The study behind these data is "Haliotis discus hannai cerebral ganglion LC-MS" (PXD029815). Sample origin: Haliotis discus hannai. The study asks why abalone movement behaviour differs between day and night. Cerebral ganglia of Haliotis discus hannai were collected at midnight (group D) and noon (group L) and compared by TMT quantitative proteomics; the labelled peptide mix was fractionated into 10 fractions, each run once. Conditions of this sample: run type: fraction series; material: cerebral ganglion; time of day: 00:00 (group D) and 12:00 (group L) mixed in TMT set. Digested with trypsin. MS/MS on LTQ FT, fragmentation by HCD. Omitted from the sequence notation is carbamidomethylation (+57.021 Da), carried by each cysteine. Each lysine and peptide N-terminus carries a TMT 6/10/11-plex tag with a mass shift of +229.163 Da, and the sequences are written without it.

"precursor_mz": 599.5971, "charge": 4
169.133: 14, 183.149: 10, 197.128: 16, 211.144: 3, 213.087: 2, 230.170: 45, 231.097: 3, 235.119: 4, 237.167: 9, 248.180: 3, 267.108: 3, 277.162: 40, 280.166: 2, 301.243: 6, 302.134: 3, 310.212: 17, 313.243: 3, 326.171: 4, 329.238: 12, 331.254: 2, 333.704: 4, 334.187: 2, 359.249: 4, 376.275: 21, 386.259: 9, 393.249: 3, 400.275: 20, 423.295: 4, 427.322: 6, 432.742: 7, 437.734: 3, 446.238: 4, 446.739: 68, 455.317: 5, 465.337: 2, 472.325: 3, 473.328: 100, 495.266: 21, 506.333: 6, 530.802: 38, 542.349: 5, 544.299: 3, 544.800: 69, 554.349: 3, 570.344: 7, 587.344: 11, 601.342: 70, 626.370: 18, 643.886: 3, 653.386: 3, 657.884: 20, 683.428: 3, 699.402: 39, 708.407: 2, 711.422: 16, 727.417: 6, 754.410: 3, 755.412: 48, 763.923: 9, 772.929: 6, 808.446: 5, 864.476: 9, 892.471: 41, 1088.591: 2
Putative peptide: VAPEEHPVLLTEAPLN[Ammonia-loss]PK (75%)
Ion assignments:
- y(1), 376.28
- y(2), 473.33
- y(2)²⁺, 237.17
- y(3), 570.34
- y(4), 683.43
- b(1), 329.24
- b(2), 400.28
- b(4), 626.37
- b(5), 755.41
- b(6), 892.47
- b(6)²⁺, 446.74
- b(7)²⁺, 495.27
- b(8), 1088.59
- b(8)²⁺, 544.80
- b(9)²⁺, 601.34
- b(10)²⁺, 657.88
- b(11)²⁺, 708.41
- b(12)²⁺, 772.93
- b(13)²⁺, 808.45
- y(1)-NH3, 359.25
- y(2)-H2O, 455.32
- y(3)-NH3²⁺, 277.16
- y(4)-NH3²⁺, 333.70
- b(6)-H2O²⁺, 437.73
- b(11)-H2O²⁺, 699.40
- b(12)-H2O²⁺, 763.92
- a(1), 301.24
- a(5), 727.42
- a(6), 864.48
- int(PV-CO), 169.13
- int(PL-CO), 183.15
- int(PV), 197.13
- int(PL), 211.14
- int(TE-H2O), 213.09
- int(TE), 231.10
- int(HP), 235.12
- int(EH), 267.11
- int(TEA), 302.13
- int(PVL), 310.21
- int(HPV), 334.19
- int(PVLL), 423.30
- int(PVLLTE), 653.39
- tag ion, 230.17